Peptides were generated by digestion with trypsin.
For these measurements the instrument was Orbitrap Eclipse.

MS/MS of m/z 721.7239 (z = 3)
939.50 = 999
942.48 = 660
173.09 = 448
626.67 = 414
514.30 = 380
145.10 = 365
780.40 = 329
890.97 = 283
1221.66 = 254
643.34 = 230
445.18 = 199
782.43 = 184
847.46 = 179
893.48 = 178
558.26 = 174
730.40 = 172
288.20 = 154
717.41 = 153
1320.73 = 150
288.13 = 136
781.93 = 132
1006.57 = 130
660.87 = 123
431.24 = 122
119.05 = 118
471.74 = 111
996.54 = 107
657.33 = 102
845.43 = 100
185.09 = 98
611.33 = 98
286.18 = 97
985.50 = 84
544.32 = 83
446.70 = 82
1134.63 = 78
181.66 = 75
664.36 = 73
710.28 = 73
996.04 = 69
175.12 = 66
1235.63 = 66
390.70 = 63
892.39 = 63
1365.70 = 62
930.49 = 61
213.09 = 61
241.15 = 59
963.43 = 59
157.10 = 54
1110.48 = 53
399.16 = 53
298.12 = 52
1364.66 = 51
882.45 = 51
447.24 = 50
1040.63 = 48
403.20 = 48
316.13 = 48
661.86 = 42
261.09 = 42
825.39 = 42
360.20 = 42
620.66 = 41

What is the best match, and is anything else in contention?
TALPSMEIVSQLLHEPELR
Est. probability: 99%
Alternatives: n/a

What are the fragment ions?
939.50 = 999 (y16^2+)
942.48 = 660 (?)
173.09 = 448 (b2)
626.67 = 414 (y16^3+)
514.30 = 380 (y4)
145.10 = 365 (a2)
780.40 = 329 (y6)
890.97 = 283 (y15^2+)
1221.66 = 254 (y10)
643.34 = 230 (y5)
445.18 = 199 (PSME internal)
782.43 = 184 (y13^2+ isotope)
847.46 = 179 (y14^2+)
893.48 = 178 (y7)
558.26 = 174 (PSMEI internal)
730.40 = 172 (?)
288.20 = 154 (y2)
717.41 = 153 (y12^2+)
1320.73 = 150 (y11)
288.13 = 136 (?)
781.93 = 132 (y13^2+)
1006.57 = 130 (y8)
660.87 = 123 (y11^2+)
431.24 = 122 (?)
119.05 = 118 (?)
471.74 = 111 (?)
996.54 = 107 (y17^2+ isotope)
657.33 = 102 (PSMEIV internal)
845.43 = 100 (?)
185.09 = 98 (PS internal)
611.33 = 98 (y10^2+)
286.18 = 97 (b3)
985.50 = 84 (?)
544.32 = 83 (?)
446.70 = 82 (?)
1134.63 = 78 (y9)
181.66 = 75 (?)
664.36 = 73 (y17^3+)
710.28 = 73 (?)
996.04 = 69 (y17^2+)
175.12 = 66 (y1)
1235.63 = 66 (?)
390.70 = 63 (y6^2+)
892.39 = 63 (?)
1365.70 = 62 (?)
930.49 = 61 (y16-H2O^2+)
213.09 = 61 (?)
241.15 = 59 (?)
963.43 = 59 (?)
157.10 = 54 (PS-CO internal)
1110.48 = 53 (?)
399.16 = 53 (?)
298.12 = 52 (PSM-H2O internal)
1364.66 = 51 (?)
882.45 = 51 (y15-NH3^2+)
447.24 = 50 (y7^2+)
1040.63 = 48 (?)
403.20 = 48 (?)
316.13 = 48 (PSM internal)
661.86 = 42 (?)
261.09 = 42 (ME internal)
825.39 = 42 (?)
360.20 = 42 (?)
620.66 = 41 (?)